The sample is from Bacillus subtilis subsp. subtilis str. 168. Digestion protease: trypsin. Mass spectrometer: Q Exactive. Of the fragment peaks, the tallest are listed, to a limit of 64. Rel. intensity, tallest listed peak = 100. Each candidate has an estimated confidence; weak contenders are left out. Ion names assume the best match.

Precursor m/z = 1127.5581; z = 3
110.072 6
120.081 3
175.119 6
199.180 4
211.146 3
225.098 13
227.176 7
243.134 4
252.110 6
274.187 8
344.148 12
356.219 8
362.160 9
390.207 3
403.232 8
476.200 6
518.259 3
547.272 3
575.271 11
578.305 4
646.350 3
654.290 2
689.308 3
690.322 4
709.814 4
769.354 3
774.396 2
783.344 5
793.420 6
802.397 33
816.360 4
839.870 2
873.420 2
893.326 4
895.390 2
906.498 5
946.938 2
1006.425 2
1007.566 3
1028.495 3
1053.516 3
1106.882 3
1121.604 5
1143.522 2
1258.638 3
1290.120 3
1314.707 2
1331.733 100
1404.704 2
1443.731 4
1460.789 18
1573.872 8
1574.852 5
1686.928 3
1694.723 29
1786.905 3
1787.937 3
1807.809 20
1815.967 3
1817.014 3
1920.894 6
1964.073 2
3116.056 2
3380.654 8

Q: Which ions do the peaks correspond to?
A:
- y1, 175.119
- y2, 274.187
- y3, 403.232
- y4, 518.259
- y5, 646.350
- y6, 793.420
- y7, 906.498
- y8, 1007.566
- y9, 1121.604
- y11, 1331.733
- y12, 1460.789
- y13, 1573.872
- y14, 1686.928
- y15, 1815.967
- y21²⁺, 1290.120
- b2, 225.098
- b3, 362.160
- b4, 476.200
- b5, 575.271
- b7, 689.308
- b8, 802.397
- b10, 1028.495
- b11, 1143.522
- b13²⁺, 709.814
- b14²⁺, 783.344
- b15, 1694.723
- b16, 1807.809
- b17, 1920.894
- y11-NH3, 1314.707
- y12-NH3, 1443.731
- b3-H2O, 344.148
- b16-H2O²⁺, 895.390
- a5, 547.272
- a8, 774.396
- parent, 3380.654
- internal LI-CO, 199.180
- internal LP, 211.146
- internal LI, 227.176
- internal EL, 243.134
- internal HN, 252.110
- internal ELI, 356.219
- H immonium, 110.072
- F immonium, 120.081

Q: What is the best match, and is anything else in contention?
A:
#1 SHHNVGGLPEDM[+15.9949]QFELIEPLNTLFKDEVR (confident)